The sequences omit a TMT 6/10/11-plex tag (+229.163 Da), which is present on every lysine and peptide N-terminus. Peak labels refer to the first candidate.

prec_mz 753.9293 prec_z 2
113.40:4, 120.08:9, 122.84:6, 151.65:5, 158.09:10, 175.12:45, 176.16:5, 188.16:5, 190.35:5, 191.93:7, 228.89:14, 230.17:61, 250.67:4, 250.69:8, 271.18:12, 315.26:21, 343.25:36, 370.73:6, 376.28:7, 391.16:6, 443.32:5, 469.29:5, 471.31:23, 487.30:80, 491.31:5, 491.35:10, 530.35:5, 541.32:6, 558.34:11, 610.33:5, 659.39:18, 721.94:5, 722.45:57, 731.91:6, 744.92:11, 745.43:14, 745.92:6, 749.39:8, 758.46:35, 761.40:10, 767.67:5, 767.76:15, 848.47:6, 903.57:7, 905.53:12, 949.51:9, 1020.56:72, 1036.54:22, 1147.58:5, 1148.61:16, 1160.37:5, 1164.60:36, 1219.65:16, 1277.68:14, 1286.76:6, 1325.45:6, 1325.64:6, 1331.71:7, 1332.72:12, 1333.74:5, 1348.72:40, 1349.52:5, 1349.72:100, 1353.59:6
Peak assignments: [(175.12, "y1 +R"), (487.30, "y4 +QAI"), (749.39, "y6 +FD"), (848.47, "y7 +V"), (949.51, "y8 +T"), (1036.54, "y9 +S"), (1164.60, "y10 +Q"), (343.25, "b1 +L"), (471.31, "b2 +Q"), (558.34, "b3 +S"), (659.39, "b4 +T"), (758.46, "b5 +V"), (905.53, "b6 +F"), (1020.56, "b7 +D"), (1148.61, "b8 +Q"), (1219.65, "b9 +A"), (158.09, "y1-NH3"), (271.18, "y2-NH3"), (469.29, "y4-H2O"), (1147.58, "y10-NH3"), (541.32, "b3-NH3"), (315.26, "a1"), (443.32, "a2"), (530.35, "a3"), (744.92, "precursor-H2O²⁺"), (391.16, "FDQ internal"), (120.08, "imm(F)"), (230.17, "intact tag"), (745.43, "precursor-H2O²⁺ iso1")]
Proposed sequence: LQSTVFDQAIR (prob. 99%)
Share of listed intensity explained: 59% | Protein's organism: Lacticaseibacillus rhamnosus

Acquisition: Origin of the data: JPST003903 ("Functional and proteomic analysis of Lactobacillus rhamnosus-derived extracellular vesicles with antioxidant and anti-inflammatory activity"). Biological source: Lacticaseibacillus rhamnosus. Recorded for this sample: strain: BS-Pro-8 (KCTC 15876BP); material: bacterial vesicles (extracellular vesicles and cell-derived vesicles, pooled); method: TMT 6-plex, nano-LC C18, Orbitrap Exploris 480; tmt channels: extracellular vesicles and cell-derived vesicles. Protease used: trypsin. Peptide fragmentation: HCD.